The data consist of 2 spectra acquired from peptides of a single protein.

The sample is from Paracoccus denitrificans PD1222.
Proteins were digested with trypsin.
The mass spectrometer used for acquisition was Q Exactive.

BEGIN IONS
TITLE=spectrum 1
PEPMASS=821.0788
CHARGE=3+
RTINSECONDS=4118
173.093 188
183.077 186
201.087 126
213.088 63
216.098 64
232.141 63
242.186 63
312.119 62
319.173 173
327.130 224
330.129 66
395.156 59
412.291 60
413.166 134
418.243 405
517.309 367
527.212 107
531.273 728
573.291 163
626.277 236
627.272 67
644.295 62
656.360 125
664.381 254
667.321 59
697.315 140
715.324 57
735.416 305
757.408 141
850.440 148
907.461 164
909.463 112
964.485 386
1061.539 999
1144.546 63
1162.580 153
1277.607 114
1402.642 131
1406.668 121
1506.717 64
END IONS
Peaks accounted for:
1061.539,y11
531.273,y11^2
418.243,y4
964.485,y10
517.309,y5
735.416,y7
664.381,y6
626.277,b6-H2O
327.130,internal-PGGD
173.093,a2
183.077,b2-H2O
319.173,y3
907.461,y9
573.291,y12-NH3^2
1162.580,y12
850.440,y8
697.315,b7-H2O
413.166,b4-H2O
201.087,b2
1406.668,y14
1277.607,y13
909.463,y18^2
527.212,b5-H2O
330.129,b3
216.098,internal-TN
232.141,y2
242.186,internal-IK
644.295,b6
312.119,b3-H2O
412.291,internal-VAIK
715.324,b7
Best candidate: EAETNVAIKVEDTPGGDAFVVSGR
ID confidence: 99%

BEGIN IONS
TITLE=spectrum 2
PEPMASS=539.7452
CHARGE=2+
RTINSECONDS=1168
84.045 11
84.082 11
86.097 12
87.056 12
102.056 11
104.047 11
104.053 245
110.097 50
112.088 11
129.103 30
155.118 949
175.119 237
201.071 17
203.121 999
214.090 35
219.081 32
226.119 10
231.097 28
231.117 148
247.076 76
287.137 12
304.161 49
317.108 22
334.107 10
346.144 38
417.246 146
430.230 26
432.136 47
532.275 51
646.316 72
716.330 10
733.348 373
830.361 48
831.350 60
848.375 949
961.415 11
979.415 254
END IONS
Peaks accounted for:
203.121,a2
848.375,y7
733.348,y6
979.415,y8
104.053,immonium M
175.119,y1
231.117,b2
417.246,y3
247.076,internal-MD
646.316,y5
831.350,y7-NH3
532.275,y4
304.161,y2
830.361,y7-H2O
432.136,internal-DSND
346.144,b3
219.081,internal-MD-CO
317.108,internal-DSN
287.137,y2-NH3
87.056,immonium N
86.097,immonium L/I
961.415,y8-H2O
102.056,immonium E
84.045,immonium E-H2O
112.088,immonium R-NH3
334.107,internal-MDS
Best candidate: VMDSNDIER
ID confidence: 99%

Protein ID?
Large ribosomal subunit assembly factor BipA (bipA, A1B997).

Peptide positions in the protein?
VMDSNDIER (40-48), EAETNVAIKVEDTPGGDAFVVSGR (339-362).

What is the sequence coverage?
Sequence coverage is 5% (33 of 606 residues).